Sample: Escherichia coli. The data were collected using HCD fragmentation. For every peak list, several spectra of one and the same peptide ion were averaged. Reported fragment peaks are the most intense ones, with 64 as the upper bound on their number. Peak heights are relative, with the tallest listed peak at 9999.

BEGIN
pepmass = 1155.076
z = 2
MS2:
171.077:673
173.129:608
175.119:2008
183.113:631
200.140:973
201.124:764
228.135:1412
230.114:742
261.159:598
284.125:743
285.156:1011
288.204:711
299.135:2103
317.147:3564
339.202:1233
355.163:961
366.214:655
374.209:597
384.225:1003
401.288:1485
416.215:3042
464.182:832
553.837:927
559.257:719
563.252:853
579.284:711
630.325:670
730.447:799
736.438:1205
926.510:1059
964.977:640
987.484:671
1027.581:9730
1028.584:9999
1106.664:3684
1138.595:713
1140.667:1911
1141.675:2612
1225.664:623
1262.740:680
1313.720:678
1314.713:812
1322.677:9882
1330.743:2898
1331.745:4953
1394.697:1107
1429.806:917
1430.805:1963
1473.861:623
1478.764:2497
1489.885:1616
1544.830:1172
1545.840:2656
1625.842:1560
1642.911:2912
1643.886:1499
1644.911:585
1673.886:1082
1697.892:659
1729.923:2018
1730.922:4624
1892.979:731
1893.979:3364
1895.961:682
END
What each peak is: 175.119 (y1) | 926.510 (y7) | 1138.595 (y9) | 1322.677 (y11) | 1478.764 (y13) | 1625.842 (y14) | 201.124 (b2) | 987.484 (b10) | 183.113 (b2-H2O) | 173.129 (a2)
Ranking:
* SLEPDAAFGVPSPDLIQYFSR, fairly confident
PTMs: none
Elemental formula: C106H157N25O33
Intensity explained: 18%
Bond coverage: 7 of 20
Source protein: FKBP-type 16 kDa peptidyl-prolyl cis-trans isomerase (fkpB, P0AEM0)
Protein positions: 64-84
Organism: Escherichia coli
Order taken from the database: S1-L2, E3-A7, G9-V10, P11-S12, P13-D14, L15-S20